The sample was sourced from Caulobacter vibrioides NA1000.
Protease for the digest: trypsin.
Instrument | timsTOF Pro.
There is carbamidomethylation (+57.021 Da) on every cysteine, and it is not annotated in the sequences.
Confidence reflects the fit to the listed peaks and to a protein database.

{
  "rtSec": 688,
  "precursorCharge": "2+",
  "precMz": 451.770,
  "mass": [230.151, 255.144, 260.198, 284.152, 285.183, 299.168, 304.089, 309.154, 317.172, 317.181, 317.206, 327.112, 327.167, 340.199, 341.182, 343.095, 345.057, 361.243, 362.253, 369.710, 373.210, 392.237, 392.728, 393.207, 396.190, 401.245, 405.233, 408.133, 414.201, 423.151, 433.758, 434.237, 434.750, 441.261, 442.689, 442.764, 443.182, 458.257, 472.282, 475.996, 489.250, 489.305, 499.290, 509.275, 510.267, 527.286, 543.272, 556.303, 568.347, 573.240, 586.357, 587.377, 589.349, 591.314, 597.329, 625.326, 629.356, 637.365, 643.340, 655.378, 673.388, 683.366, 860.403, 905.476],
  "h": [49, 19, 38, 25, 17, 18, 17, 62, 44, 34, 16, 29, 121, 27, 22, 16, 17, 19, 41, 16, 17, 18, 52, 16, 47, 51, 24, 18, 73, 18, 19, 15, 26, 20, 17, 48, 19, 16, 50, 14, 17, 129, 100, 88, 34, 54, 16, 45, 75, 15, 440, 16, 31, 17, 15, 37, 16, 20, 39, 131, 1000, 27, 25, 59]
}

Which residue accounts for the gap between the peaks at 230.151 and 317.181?
For a gap of 87.030, the match is serine (S), with residue mass 87.032.

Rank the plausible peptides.
TKSPQTLK
Confidence: near certain, 99%
Also possible: none in contention

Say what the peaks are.
230.15 (b2) | 260.20 (y2) | 299.17 (b3-H2O) | 309.15 (PQT-H2O internal) | 317.18 (b3) | 327.17 (PQT internal) | 361.24 (y3) | 369.71 (b7-H2O(2+)) | 392.24 (y7-H2O(2+)) | 392.73 (y7-NH3(2+)) | 401.25 (y7(2+)) | 414.20 (SPQT internal) | 442.76 (precursor-H2O(2+)) | 472.28 (y4-NH3) | 489.31 (y4) | 568.35 (y5-H2O) | 586.36 (y5) | 625.33 (b6-H2O) | 643.34 (b6) | 655.38 (y6-H2O) | 673.39 (y6)

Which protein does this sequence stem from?
3-hydroxyisobutyryl-CoA hydrolase (CCNA_01414, A0A0H3C7V7), residues 261 to 268.

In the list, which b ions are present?
b2, b3 and b6.

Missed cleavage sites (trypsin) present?
Cleavage did not occur after K2; the total is 1.

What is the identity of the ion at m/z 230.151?
The identity of the m/z 230.151 peak is b2: the first 2 residues (TK), charge 1+.